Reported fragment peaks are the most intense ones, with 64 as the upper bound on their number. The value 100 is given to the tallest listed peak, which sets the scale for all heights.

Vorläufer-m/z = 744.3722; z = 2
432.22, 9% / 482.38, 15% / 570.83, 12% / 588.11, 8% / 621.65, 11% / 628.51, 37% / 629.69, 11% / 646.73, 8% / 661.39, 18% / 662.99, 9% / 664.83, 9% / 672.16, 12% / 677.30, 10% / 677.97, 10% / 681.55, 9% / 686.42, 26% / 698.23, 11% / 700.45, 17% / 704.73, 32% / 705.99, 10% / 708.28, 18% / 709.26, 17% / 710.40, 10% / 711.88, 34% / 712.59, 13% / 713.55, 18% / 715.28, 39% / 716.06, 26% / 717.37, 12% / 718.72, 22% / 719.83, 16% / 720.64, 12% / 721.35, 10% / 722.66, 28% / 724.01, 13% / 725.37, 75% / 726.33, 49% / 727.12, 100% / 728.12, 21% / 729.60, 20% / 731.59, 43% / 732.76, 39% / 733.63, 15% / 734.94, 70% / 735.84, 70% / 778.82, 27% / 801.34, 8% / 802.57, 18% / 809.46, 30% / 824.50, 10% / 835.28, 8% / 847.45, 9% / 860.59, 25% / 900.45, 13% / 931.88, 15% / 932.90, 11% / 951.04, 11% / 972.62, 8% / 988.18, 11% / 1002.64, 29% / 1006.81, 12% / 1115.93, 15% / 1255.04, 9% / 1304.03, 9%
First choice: SPSTIAESSPPATSR (99%)
Mods: none
Explained intensity: 16%
Cleavages seen: 3 of 14
Protein: Fe-S metabolism associated domain-containing protein (SELMODRAFT_439428, D8R4C8)
Organism: Selaginella moellendorffii
Neutral mass: 1486.730 Da
Matched peaks:
mz,ion
628.51,y6
802.57,y8 +SS
1002.64,y10 +AE
686.42,b7
860.59,b9 +SS
734.94,prec-H2O 2+
629.69,y6 M+1

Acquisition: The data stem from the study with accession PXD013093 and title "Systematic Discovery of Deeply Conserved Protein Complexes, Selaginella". The sample under study is from Selaginella moellendorffii. Experimental condition: run type: fraction series; material: green tissue; extract: native protein extract, size exclusion chromatography; fraction: SEC fraction 03. Protease used: trypsin. MS/MS acquired on Orbitrap Fusion Lumos. MS2 resolution: low (0.5 m/z tolerance).